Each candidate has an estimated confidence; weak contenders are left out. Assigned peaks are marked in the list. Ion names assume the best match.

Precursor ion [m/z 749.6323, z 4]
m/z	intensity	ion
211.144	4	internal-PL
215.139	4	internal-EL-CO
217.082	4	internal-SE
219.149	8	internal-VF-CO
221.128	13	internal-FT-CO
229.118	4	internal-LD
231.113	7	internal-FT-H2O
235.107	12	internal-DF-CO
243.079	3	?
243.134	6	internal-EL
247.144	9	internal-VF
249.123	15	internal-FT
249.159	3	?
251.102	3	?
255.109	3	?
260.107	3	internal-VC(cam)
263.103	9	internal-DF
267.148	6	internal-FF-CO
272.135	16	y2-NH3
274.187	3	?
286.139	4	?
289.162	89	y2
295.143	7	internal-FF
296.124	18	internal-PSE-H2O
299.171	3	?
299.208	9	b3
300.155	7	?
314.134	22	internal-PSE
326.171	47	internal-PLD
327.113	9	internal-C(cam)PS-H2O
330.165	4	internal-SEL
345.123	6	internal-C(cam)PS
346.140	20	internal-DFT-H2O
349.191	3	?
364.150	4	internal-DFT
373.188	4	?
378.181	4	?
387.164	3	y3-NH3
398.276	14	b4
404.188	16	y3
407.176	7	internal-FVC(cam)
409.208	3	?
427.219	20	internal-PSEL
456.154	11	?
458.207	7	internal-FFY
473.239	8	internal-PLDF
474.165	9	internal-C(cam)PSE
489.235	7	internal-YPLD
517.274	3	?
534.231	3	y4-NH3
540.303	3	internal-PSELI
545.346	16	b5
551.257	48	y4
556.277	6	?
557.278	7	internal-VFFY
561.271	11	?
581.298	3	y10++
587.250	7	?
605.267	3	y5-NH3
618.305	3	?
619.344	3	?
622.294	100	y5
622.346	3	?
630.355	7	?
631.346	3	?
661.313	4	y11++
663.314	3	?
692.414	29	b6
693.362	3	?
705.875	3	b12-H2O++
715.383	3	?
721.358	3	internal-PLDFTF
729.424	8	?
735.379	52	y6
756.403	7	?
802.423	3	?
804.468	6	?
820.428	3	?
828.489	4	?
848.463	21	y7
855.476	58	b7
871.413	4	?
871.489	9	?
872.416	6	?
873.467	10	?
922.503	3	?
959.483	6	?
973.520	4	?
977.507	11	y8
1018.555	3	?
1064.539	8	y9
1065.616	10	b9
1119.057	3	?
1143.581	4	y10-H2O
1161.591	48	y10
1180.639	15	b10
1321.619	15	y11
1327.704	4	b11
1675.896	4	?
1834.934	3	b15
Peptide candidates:
- KAVVFFYPLDFTFVC(cam)PSELIAFDNR (99%)
Molecular formula: C144H207N31O37S
Monoisotopic mass: 2994.4990 Da
Matched intensity: 83%
Backbone bonds with an ion: 18 of 24
Measured neutral mass: 2994.500 Da
Order not fixed by the main ion series: K1-V3, P8-L9, T12-V14, N24-R25

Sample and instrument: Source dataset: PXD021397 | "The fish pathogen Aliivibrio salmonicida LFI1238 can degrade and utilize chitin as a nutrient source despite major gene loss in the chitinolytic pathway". Organism of origin: Aliivibrio salmonicida LFI1238. Sample conditions: strain: LFI1238; medium: minimal medium with 1% beta-chitin as sole carbon source; time: mid-exponential phase. Protein cleavage by trypsin. Which instrument and fragmentation? Q Exactive and HCD.